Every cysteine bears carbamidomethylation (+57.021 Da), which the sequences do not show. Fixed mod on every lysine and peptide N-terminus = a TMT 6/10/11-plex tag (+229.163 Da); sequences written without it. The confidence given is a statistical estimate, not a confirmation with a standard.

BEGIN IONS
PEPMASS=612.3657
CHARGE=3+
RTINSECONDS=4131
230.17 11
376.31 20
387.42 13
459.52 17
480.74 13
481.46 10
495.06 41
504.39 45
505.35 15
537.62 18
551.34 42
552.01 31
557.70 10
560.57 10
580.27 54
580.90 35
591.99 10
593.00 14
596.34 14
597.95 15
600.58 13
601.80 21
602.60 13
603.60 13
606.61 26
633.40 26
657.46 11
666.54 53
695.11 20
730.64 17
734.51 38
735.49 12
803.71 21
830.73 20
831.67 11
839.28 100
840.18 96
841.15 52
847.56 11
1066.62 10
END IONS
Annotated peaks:
* 376.31 = y1
* 387.42 = b3++
* 459.52 = b5++
* 495.06 = b6++
* 504.39 = y3
* 505.35 = y3 13C
* 551.34 = b7++
* 593.00 = b8-H2O++
* 596.34 = y10++
* 601.80 = b8++
* 606.61 = precursor-H2O+++
* 633.40 = y4
* 657.46 = b9-H2O++
* 666.54 = b9++
* 695.11 = b10++
* 730.64 = b11++
* 734.51 = y5
* 735.49 = y5 13C
* 847.56 = y6
Interpretation: GKEGSALTEGAK (99%)
Modifications: only the fixed ones; Elemental formula: C71[13C]12H142N17[15N]3O25; Theoretical neutral mass: 1834.0769 Da; Error: -0.9 ppm; Intensity explained: 45%; Bonds covered: 9 of 11; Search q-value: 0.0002; Observed mass: 1834.075 Da; Order not shown by the fragments: G1-K2, G4-S5

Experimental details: Sample from Homo sapiens. The proteins had been digested by trypsin. Which instrument and fragmentation? Orbitrap Fusion and CID. The fragment scans are low resolution (about ±0.5 m/z).